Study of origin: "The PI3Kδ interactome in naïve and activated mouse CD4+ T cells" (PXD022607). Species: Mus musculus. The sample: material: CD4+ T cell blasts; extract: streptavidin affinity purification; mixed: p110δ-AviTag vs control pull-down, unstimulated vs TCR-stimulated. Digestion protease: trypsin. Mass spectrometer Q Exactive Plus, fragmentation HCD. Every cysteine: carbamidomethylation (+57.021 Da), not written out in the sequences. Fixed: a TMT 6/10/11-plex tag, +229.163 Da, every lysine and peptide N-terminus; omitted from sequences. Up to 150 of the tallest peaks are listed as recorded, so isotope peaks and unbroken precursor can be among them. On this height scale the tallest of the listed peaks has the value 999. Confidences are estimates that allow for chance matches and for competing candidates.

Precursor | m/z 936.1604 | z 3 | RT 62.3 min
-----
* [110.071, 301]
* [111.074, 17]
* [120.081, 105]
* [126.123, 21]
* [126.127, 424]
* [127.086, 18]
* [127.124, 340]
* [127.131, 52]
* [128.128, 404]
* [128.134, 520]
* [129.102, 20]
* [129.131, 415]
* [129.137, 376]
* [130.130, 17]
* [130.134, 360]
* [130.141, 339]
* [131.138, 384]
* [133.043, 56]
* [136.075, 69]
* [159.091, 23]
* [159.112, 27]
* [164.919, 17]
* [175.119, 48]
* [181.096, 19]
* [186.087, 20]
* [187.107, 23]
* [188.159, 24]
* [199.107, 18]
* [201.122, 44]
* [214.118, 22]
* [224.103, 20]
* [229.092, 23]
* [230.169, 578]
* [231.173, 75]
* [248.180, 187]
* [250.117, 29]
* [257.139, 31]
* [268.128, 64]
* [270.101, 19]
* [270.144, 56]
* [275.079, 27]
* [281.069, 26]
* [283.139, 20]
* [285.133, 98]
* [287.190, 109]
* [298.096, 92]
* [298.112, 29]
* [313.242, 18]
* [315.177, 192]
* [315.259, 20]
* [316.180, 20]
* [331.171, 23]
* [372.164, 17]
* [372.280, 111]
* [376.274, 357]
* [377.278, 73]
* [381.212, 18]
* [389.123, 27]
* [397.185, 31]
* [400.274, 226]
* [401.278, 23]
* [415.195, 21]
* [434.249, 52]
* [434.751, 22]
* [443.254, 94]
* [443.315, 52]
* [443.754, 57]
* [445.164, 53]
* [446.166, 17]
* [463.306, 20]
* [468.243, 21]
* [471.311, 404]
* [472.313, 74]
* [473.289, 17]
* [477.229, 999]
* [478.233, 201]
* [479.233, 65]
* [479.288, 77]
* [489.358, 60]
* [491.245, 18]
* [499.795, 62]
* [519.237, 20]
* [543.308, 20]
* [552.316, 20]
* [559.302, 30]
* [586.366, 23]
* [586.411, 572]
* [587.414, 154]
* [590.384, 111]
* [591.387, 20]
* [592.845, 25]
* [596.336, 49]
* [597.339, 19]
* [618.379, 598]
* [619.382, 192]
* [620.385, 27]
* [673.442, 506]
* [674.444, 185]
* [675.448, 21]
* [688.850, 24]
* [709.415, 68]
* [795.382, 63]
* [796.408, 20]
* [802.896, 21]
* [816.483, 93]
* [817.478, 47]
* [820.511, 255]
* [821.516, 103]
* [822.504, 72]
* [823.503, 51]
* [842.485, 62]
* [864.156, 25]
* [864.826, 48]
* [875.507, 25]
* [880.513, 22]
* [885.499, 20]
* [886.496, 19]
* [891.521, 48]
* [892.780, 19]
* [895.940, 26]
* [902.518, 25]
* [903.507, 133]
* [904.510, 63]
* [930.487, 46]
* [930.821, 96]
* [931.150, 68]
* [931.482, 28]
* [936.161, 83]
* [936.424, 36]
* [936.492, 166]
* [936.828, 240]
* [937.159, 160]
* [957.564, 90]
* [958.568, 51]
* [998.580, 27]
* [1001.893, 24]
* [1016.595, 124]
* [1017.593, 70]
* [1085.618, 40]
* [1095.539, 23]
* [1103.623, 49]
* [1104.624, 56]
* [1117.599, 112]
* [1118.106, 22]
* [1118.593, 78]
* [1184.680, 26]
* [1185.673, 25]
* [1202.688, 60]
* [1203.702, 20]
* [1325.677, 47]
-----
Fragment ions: 376.274 -> y1+ +K | 489.358 -> y2+ +L | 586.411 -> y3+ +P | 673.442 -> y4+ +S | 820.511 -> y5+ +F | 957.564 -> y6+ +H | 479.288 -> y6++ | 1117.599 -> y7+ +C | 559.302 -> y7++ | 688.850 -> y9++ +CV | 802.896 -> y11++ +NN | 895.940 -> y13++ +SV | 287.190 -> b1+ +G | 400.274 -> b2+ +I | 471.311 -> b3+ +A | 618.379 -> b4+ +F | 816.483 -> b6+ +PT | 903.507 -> b7+ +S | 1016.595 -> b8+ +I | 1103.623 -> b9+ +S | 1202.688 -> b10+ +V | 885.499 -> b7-H2O+ | 998.580 -> b8-H2O+ | 1085.618 -> b9-H2O+ | 1184.680 -> b10-H2O+ | 372.280 -> a2+ | 443.315 -> a3+ | 590.384 -> a4+ | 930.487 -> precursor-NH3+++ | 936.161 -> precursor+++ | 159.112 -> SV-CO internal | 181.096 -> PT-H2O internal | 187.107 -> SV internal | 199.107 -> PT internal | 201.122 -> SI internal | 214.118 -> VN internal | 229.092 -> NN internal | 257.139 -> HF-CO internal | 270.101 -> CH-CO internal | 275.079 -> NC internal | 285.133 -> HF internal | 298.096 -> CH internal | 372.164 -> HFS internal | 389.123 -> NNC internal | 415.195 -> SVNN internal | 445.164 -> CHF internal | 110.071 -> Imm-H | 120.081 -> Imm-F | 133.043 -> Imm-C(cam) | 230.169 -> whole tag | 126.123 -> reporter | 126.127 -> reporter | 127.124 -> reporter | 127.131 -> reporter | 128.128 -> reporter | 128.134 -> reporter | 129.131 -> reporter | 129.137 -> reporter | 130.130 -> reporter | 130.134 -> reporter | 130.141 -> reporter | 131.138 -> reporter | 111.074 -> Imm-H iso1 | 231.173 -> whole tag iso1 | 377.278 -> y1+ iso1 | 401.278 -> b2+ iso1 | 446.166 -> CHF internal iso1 | 472.313 -> b3+ iso1 | 587.414 -> y3+ iso1 | 591.387 -> a4+ iso1 | 619.382 -> b4+ iso1 | 620.385 -> b4+ iso2 | 674.444 -> y4+ iso1 | 675.448 -> y4+ iso2 | 821.516 -> y5+ iso1 | 886.496 -> b7-H2O+ iso1 | 904.510 -> b7+ iso1 | 930.821 -> precursor-NH3+++ iso1 | 931.150 -> precursor-NH3+++ iso2 | 931.482 -> precursor-NH3+++ iso3 | 936.492 -> precursor+++ iso1 | 936.828 -> precursor+++ iso2 | 937.159 -> precursor+++ iso3 | 958.568 -> y6+ iso1 | 1017.593 -> b8+ iso1 | 1104.624 -> b9+ iso1 | 1118.593 -> y7+ iso1 | 1185.673 -> b10-H2O+ iso1 | 1203.702 -> b10+ iso1
Plausible peptides:
- GIAFPTSISVNNCVCHFSPLK (confidence 99%)
Molecular formula: C120[13C]8H202N30[15N]2O34S2
Precursor error: -4.2 ppm
Share of listed intensity explained: 77%
Bonds covered: 17 of 20